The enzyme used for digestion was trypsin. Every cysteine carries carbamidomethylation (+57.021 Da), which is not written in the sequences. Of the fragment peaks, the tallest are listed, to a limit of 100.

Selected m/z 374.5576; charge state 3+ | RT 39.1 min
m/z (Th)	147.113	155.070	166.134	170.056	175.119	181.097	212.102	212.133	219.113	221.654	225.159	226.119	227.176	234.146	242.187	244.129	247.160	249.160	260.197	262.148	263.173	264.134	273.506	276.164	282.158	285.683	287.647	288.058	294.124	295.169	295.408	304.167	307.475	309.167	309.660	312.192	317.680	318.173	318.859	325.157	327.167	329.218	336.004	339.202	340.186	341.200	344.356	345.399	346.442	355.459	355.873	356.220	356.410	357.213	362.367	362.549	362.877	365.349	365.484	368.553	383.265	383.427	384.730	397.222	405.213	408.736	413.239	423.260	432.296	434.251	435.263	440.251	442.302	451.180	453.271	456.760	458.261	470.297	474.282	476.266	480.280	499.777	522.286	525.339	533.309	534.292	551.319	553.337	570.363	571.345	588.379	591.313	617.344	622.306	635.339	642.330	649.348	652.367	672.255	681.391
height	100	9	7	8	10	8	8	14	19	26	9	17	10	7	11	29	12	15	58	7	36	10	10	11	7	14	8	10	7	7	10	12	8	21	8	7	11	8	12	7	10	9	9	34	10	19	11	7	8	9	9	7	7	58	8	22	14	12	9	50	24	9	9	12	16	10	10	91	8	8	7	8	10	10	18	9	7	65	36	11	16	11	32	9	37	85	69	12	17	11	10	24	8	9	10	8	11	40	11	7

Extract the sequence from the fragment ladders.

Since the precursor at m/z 374.5576 has charge 3+, its neutral mass is 1120.651 Da.

y fragments, read from the C-terminus, starting with one water and one proton (19.018):
y1 147.113: +128.095 = K
y2 260.197: +113.084 = L/I
y3 423.260: +163.063 = Y
y4 551.319: +128.059 = Q
y5 652.367: +101.048 = T
Last y -> MH+ (whole peptide): 469.29 = a stretch that the mass alone does not identify

From a start of one proton (1.007), the b ions read from the N-terminal end:
b2 244.129: +243.122 = perhaps D + K, or R + S (order unknown)
b3 357.213: +113.084 = L/I
b4 470.297: +113.084 = L/I
b5 571.345: +101.048 = T

These singly charged ions give only part of the sequence: {243.122}LLTQYLK. L is written for L/I.

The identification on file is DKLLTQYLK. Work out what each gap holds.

243.122 Da is DK, whose residues add up to 243.122.
Total: 1120.649 Da calculated, 1120.651 Da from the precursor.

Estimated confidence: 99%
Peak identities:
y1	147.113
y3	423.260
y4-NH3	534.292
y4	551.319
b4	470.297
y2	260.197
b3	357.213
prec-H2O+++	368.553
y5	652.367
y4-H2O	533.309
b3-H2O	339.202
b2	244.129
b6-H2O++	341.200
b4-NH3	453.271
b2-H2O	226.119
int(QYL)	405.213
y3++	212.133
b5-H2O	553.337
y5-H2O++	317.680
y4++	276.164
y2-H2O	242.187
b5	571.345
int(LL)	227.176
y5-NH3	635.339
a4	442.302
b3-NH3	340.186
a3	329.218
y5-NH3++	318.173
b6-H2O	681.391